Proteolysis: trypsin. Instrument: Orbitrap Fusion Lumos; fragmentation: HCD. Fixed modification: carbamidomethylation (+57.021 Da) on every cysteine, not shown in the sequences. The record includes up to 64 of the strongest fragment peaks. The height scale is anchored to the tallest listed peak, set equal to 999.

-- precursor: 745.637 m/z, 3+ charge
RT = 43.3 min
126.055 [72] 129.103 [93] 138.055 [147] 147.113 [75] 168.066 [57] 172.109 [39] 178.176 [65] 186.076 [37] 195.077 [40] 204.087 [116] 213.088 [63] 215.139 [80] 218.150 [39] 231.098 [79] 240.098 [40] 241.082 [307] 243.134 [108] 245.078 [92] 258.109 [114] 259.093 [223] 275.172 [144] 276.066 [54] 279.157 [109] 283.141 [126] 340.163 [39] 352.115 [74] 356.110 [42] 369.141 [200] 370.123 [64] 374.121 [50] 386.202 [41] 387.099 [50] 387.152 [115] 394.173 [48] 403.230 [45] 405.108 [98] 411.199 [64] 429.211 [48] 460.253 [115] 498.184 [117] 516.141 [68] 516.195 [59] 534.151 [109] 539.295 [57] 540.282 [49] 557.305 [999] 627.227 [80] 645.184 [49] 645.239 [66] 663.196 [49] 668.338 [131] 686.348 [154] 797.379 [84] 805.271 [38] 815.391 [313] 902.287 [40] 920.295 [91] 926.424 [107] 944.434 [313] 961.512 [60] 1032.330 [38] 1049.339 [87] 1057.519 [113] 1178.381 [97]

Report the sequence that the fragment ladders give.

A precursor at m/z 745.637 with charge 3+ means a neutral mass of 2233.889 Da.

Take water plus a proton (19.018) as the start and read the y series from the C-terminus:
y1 147.113: +128.095 = K
y2 218.150: +71.037 = A
y3 275.172: +57.022 = G
y4 403.230: +128.058 = Q
y5 460.253: +57.023 = G
y6 557.305: +97.052 = P
y7 686.348: +129.043 = E
y8 815.391: +129.043 = E
y9 944.434: +129.043 = E
y10 1057.519: +113.085 = L/I
Step from the final y ion to the whole peptide (MH+): 1177.38 = a stretch that the mass alone does not identify

b ladder, read from the N-terminal end, beginning with a proton (1.007):
b2 259.093: +258.086 = a mass that would fit E + E
b3 387.152: +128.059 = Q
b4 516.195: +129.043 = E
b5 645.239: +129.044 = E
b6 805.271: +160.032 = C(+57.02)
b7 920.295: +115.024 = D
b8 1049.339: +129.044 = E
b9 1178.381: +129.042 = E

These steps get as far as (258.086 Da)QEECDEELEEEPGQGAK, leaving the gaps open. Any L could be I.

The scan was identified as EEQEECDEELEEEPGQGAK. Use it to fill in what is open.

The gap of 258.086 is EE, calculated 258.085.
Peptide mass: 2233.880 Da (calculated).

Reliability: 99%
Peak assignments:
129.103	y1-H2O
147.113	y1
215.139	internal EL-CO
218.150	y2
231.098	a2
240.098	internal EQ-H2O
241.082	b2-H2O
243.134	internal EL
245.078	internal DE
258.109	internal EQ
259.093	b2
275.172	y3
276.066	internal CD
279.157	y6++
283.141	internal PGQ
340.163	internal PGQG
356.110	internal DEE-H2O
369.141	b3-H2O
370.123	b3-NH3
374.121	internal DEE
386.202	y4-NH3
387.099	internal ECD-H2O
387.152	b3
403.230	y4
405.108	internal ECD
411.199	internal PGQGA
460.253	y5
498.184	b4-H2O
516.195	b4
534.151	internal EECD
540.282	y6-NH3
557.305	y6
627.227	b5-H2O
645.239	b5
668.338	y7-H2O
686.348	y7
797.379	y8-H2O
805.271	b6
815.391	y8
902.287	b7-H2O
920.295	b7
926.424	y9-H2O
944.434	y9
1049.339	b8
1057.519	y10
1178.381	b9